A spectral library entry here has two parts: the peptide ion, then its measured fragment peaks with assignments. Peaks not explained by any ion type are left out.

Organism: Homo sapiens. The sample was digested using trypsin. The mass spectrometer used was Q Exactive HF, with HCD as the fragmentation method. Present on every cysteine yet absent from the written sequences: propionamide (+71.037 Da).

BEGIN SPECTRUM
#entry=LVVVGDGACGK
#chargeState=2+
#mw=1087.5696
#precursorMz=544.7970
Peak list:
84.082 22 imm K-NH3
86.097 99 imm L/I
129.103 27 y(1)-H2O
130.087 8 y(1)-NH3
147.113 24 y(1)
185.166 91 a(2)
204.134 43 y(2)
213.160 100 b(2)
312.229 20 b(3)
371.195 21 int VVGD
378.181 24 y(3)
506.243 33 y(5)
621.263 7 y(6)
678.290 62 y(7)
777.357 40 y(8)
876.422 26 y(9)
END SPECTRUM
Match confidence: 0.90

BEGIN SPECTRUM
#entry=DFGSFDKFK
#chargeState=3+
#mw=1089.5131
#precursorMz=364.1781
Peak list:
84.081 25 imm K-NH3
88.040 18 a(1)
101.107 2 imm K
117.066 12 int GS-CO
120.081 100 imm F
129.102 31 y(1)-H2O
130.086 11 y(1)-NH3
145.061 11 int GS
147.113 13 y(1)
177.102 2 int FG-CO
203.128 2 y(3)-NH3^2+
205.097 2 int FG
235.107 66 a(2)
244.128 5 int DK
263.103 4 b(2)
276.170 4 y(2)-H2O
294.181 13 y(2)
333.684 2 y(5)-H2O^2+
342.689 12 y(5)^2+
377.200 2 y(6)-H2O^2+
386.205 13 y(6)^2+
391.197 6 int FDK
405.710 5 y(7)-H2O^2+
407.155 2 b(4)
414.716 11 y(7)^2+
422.275 9 y(3)
519.292 2 y(4)-H2O
520.272 2 y(4)-NH3
537.303 19 y(4)
684.371 12 y(5)
END SPECTRUM
Match confidence: 0.99